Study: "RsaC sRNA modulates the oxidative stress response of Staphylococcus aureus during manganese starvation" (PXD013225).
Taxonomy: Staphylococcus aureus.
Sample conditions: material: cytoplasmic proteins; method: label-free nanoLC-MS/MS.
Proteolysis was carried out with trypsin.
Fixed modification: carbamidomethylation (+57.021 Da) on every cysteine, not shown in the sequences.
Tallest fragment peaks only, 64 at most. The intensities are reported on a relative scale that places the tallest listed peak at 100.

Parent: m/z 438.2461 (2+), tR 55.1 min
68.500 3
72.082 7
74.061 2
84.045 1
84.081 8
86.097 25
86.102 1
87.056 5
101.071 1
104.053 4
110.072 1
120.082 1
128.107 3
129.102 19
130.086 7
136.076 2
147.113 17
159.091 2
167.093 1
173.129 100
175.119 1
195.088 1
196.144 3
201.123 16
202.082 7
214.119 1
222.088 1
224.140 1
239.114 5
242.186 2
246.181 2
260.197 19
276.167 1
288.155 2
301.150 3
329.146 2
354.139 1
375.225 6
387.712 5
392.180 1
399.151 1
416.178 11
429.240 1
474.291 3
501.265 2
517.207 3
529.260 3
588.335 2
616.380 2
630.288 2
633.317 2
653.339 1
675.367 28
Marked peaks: 173.129 = a(2) | 675.367 = y(6) | 86.097 = immonium L/I | 129.102 = y(1)-H2O | 260.197 = y(2) | 147.113 = y(1) | 201.123 = b(2) | 416.178 = int SNVD | 84.081 = immonium K-NH3 | 202.082 = int SN | 130.086 = y(1)-NH3 | 72.082 = immonium V | 375.225 = y(3) | 87.056 = immonium N | 301.150 = int SNV | 474.291 = y(4) | 588.335 = y(5) | 501.265 = b(5) | 329.146 = int NVD | 242.186 = y(2)-H2O | 288.155 = b(3) | 429.240 = prec-H2O^2+ | 214.119 = int NV
Sequence: SLSNVDIK
Confidence in the match: 0.99
PTMs: none; Formula: C37H66N10O14; Mass error: +1.9 ppm; Explained intensity: 83%; Bonds covered: 6 of 7; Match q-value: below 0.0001; Source protein: Alkyl hydroperoxide reductase subunit F (ahpF, P66012); Position in protein: 392-399; Protein's organism: Staphylococcus aureus; Neutral mass: 874.478 Da; Order not fixed by the main ion series: S1-L2